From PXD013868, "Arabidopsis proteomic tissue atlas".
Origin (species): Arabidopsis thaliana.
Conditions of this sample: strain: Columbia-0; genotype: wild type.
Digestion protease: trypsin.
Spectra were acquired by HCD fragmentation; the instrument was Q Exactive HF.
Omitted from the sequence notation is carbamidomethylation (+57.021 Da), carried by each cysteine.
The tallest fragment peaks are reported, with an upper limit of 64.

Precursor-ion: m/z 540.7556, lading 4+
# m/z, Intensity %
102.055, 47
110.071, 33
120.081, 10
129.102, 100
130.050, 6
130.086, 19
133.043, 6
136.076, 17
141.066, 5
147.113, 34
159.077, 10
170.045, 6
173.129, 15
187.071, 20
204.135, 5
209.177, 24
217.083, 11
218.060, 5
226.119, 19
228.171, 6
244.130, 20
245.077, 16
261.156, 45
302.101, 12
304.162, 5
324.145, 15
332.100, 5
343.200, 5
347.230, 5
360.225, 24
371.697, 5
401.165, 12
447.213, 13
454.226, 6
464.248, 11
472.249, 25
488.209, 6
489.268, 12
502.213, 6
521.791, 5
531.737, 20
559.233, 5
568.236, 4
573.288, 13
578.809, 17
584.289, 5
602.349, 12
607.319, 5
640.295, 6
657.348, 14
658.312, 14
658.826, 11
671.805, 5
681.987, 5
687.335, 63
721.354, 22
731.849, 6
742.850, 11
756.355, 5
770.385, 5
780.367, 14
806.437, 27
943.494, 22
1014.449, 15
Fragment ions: y1+ 147.113 | y2+ 261.156 | y3+ 360.225 | y4+ 489.268 | y5+ 602.349 | y7+ 806.437 | y8+ 943.494 | y9++ 521.791 | y10++ 578.809 | y11++ 658.826 | y12++ 687.335 | y14++ 780.367 | b2+ 228.171 | b3+ 343.200 | b6+ 658.312 | y1-H2O+ 129.102 | y1-NH3+ 130.086 | y2-NH3+ 244.130 | y13-H2O++ 742.850 | b4-H2O+ 454.226 | b6-H2O+ 640.295 | internal-EG-CO 159.077 | internal-EG 187.071 | internal-DE-CO 217.083 | internal-GC 218.060 | internal-DE 245.077 | internal-GCN 332.100 | internal-KDEE 502.213 | imm E 102.055 | imm H 110.071 | imm F 120.081 | imm C(cam) 133.043
Sequence: VKDEEGEGCNVHGFLEVNK
Estimated confidence: 0.99
Modifications: only the fixed ones
Elemental formula: C91H142N26O33S
Monoisotopic mass: 2158.9953 Da
Precursor mass error: -0.9 ppm
Share of listed intensity explained: 66%
Bonds covered: 15 of 18
Neutral mass: 2158.993 Da
Order not fixed by the main ion series: V1-K2, G13-F14